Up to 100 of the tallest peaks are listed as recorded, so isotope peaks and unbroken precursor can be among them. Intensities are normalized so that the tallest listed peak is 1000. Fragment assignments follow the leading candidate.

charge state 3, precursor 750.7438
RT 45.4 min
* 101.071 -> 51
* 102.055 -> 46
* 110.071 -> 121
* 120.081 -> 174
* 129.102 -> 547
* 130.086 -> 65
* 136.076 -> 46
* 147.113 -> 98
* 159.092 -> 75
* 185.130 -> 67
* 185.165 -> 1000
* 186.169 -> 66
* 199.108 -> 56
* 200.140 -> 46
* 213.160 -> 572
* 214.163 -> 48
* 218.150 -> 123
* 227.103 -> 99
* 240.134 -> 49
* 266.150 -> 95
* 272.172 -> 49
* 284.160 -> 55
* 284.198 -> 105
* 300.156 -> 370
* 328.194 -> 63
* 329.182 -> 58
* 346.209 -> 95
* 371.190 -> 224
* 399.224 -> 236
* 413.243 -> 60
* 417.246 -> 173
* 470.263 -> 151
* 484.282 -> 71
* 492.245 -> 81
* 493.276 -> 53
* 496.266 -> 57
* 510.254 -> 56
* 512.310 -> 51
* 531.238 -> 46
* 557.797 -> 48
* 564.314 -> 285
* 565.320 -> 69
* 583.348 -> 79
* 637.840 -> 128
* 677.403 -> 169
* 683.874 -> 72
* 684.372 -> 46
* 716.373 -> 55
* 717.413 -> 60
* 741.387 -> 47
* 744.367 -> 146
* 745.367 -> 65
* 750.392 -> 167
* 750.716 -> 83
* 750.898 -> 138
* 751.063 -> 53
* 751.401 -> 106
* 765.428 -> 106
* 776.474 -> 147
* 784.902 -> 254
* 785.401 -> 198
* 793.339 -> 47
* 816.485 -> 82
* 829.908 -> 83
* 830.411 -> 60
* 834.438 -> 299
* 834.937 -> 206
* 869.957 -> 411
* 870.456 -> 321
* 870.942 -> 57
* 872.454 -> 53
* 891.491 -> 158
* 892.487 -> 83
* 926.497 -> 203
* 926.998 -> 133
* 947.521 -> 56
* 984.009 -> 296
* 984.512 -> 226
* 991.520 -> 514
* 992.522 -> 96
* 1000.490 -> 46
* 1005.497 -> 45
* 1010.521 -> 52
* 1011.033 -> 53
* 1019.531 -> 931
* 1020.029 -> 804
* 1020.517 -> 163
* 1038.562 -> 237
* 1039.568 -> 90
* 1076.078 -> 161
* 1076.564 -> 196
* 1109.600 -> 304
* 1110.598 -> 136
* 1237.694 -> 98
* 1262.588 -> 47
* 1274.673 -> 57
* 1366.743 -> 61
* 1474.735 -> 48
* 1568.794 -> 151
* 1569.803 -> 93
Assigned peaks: imm(Q) = 101.07; imm(E) = 102.06; imm(F) = 120.08; y1-18 = 129.10; y1-17 = 130.09; y1 = 147.11; int LA = 185.13; a2 = 185.17; a2+i = 186.17; y2-18 = 200.14; b2 = 213.16; b2+i = 214.16; y2 = 218.15; b3 = 284.20; int LAD = 300.16; y3-17 = 329.18; y3 = 346.21; int ADLA = 371.19; b4 = 399.22; int LADL = 413.24; y4 = 417.25; b5 = 512.31; y5 = 564.31; y5+i = 565.32; b6 = 583.35; y6 = 677.40; y12^2 = 683.87; y12^2+i = 684.37; y13^2 = 741.39; y7 = 776.47; y14^2 = 784.90; y14^2+i = 785.40; y15^2 = 834.44; y15^2+i = 834.94; y16^2 = 869.96; y16^2+i = 870.46; y8 = 891.49; y8+i = 892.49; y17^2 = 926.50; y17^2+i = 927.00; y18^2 = 984.01; y18^2+i = 984.51; y19-18^2 = 1010.52; y19^2 = 1019.53; y19^2+i = 1020.03; y9 = 1038.56; y9+i = 1039.57; y20^2 = 1076.08; y10 = 1109.60; y10+i = 1110.60; y11 = 1237.69; y12 = 1366.74; b14 = 1474.74; y14 = 1568.79; y14+i = 1569.80
Best candidate: VLADLAVSDEKAFDVIFAQAK
Probability: 99%
PTMs: none; Chemical formula: C103H164N24O32; Calculated monoisotopic mass: 2249.1943 Da; Intensity explained: 73%; Backbone bonds with an ion: 20 of 20; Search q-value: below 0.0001; Residues the ladder does not order: none

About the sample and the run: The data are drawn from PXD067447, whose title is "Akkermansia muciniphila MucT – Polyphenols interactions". The sample under study is from Akkermansia muciniphila ATCC BAA-835. Sample conditions: strain: MucT (ATCC BAA-835); material: cells; medium: basal medium; treatment: vehicle control; time: 21 h. Peptides were produced with trypsin as the protease. How were the spectra acquired? On Orbitrap Exploris 480, using HCD.